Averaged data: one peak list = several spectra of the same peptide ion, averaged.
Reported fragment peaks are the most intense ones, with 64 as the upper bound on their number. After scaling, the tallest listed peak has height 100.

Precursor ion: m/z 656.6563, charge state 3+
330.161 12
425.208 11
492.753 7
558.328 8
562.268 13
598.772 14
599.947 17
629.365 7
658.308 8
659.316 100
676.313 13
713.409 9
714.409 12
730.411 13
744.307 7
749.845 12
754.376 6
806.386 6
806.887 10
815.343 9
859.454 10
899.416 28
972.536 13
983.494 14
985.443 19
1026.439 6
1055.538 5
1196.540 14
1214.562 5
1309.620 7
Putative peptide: GIGELFHC[+57.0215]APNIPHYSR
Probability: 0.99
Modifications: carbamidomethylation on C8 | Chemical formula: C88H130N26O24S | Bond coverage: 10 of 16 | Order not fixed by the main ion series: G1-I2, G3-E4, C8-A9, P10-N11, Y15-R17
Ions assigned:
659.32  y5
899.42  y15++
985.44  b9
599.95  y15+++
983.49  y8
1196.54  b11
598.77  b11++
562.27  y4
676.31  y11++
330.16  y5++
749.85  y12++
425.21  y3
806.89  y13++ isotope
1309.62  b12
806.39  y13++
754.38  b7
1214.56  y10

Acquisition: Sample: Zea mays. Fragmentation: CID.